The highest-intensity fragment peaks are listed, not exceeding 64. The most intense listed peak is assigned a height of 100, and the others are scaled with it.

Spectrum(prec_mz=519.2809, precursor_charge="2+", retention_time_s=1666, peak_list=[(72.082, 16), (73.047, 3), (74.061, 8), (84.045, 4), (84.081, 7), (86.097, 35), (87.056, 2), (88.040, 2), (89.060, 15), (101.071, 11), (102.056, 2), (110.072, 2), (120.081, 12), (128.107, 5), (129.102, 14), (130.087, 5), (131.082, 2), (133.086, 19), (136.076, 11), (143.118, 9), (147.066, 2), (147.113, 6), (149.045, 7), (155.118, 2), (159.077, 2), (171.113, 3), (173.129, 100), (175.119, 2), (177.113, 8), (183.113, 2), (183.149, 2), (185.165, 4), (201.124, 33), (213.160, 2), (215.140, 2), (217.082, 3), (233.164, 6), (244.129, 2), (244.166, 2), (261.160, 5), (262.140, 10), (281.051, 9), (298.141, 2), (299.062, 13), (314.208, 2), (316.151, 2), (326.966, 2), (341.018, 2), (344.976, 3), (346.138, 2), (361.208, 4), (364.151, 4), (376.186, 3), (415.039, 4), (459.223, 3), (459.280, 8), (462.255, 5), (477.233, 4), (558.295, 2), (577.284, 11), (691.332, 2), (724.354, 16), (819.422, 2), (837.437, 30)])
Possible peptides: {"TVLFDTVDK": "99%"}
Modifications: none; Elemental formula: C47H76N10O16; Theoretical neutral mass: 1036.5441 Da; Mass error: +3.1 ppm; Residues whose order the peaks leave open: T1-V2
Fragment assignments: imm V (72.082) | a1 (74.061) | imm K-NH3 (84.081) | imm L/I (86.097) | imm D (88.040) | imm F (120.081) | y1-H2O (129.102) | y1-NH3 (130.087) | y1 (147.113) | a2 (173.129) | b2-H2O (183.113) | int VL-CO (185.165) | b2 (201.124) | int VL (213.160) | int DT (217.082) | int LF-CO (233.164) | y2-H2O (244.129) | int LF (261.160) | y2 (262.140) | int DTV-H2O (298.141) | b3 (314.208) | int DTV (316.151) | int FDT-H2O (346.138) | y3 (361.208) | int FDT (364.151) | int LFD (376.186) | y4 (462.255) | int LFDT (477.233) | b5-H2O (558.295) | y5 (577.284) | y6 (724.354) | y7-H2O (819.422) | y7 (837.437)

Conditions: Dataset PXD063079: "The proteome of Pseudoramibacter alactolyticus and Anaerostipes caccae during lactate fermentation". Species in the dataset: Anaerostipes caccae and Pseudoramibacter alactolyticus. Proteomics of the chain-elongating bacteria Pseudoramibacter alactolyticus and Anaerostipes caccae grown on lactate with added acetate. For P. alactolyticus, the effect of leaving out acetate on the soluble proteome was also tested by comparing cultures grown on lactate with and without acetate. The sample: material: cells; time: mid-exponential phase. Proteolytic enzyme: trypsin. Precursors were fragmented using HCD; instrument: Q Exactive.